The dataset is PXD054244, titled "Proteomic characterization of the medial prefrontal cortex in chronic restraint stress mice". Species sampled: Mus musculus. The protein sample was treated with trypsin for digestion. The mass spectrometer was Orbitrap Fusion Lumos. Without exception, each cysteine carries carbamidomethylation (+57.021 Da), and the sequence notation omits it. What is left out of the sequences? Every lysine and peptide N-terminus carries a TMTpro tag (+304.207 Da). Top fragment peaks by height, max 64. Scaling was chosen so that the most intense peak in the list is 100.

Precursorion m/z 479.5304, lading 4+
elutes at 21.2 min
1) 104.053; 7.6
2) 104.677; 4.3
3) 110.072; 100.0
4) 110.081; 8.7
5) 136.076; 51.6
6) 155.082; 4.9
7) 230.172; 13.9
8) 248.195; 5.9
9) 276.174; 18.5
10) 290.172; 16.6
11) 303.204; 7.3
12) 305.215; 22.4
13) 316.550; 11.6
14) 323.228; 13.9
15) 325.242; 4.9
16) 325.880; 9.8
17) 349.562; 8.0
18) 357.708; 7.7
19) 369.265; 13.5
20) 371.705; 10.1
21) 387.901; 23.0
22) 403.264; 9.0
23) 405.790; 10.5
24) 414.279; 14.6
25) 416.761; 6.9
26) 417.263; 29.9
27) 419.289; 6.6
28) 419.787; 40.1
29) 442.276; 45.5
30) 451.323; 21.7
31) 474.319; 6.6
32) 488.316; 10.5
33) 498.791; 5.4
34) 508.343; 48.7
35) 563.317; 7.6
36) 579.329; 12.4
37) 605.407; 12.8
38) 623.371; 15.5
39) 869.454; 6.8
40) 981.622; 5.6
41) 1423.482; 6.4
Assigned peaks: {"H immonium": 110.072, "y2": 508.343, "b2^2": 419.787, "b5^3": 387.901, "whole tag": 305.215, "y1": 451.323, "y3": 623.371, "b1^2": 369.265, "b3^2": 488.316, "b3^3": 325.880, "b4^3": 349.562, "M immonium": 104.053}
Suggested sequence: KTHADMDGK
Posterior probability: 0.99
Precursor mass error: +5.7 ppm
Intensity explained: 47%
Organism: Mus musculus
Precursor neutral mass: 1914.092 Da
Residues whose order the peaks leave open: none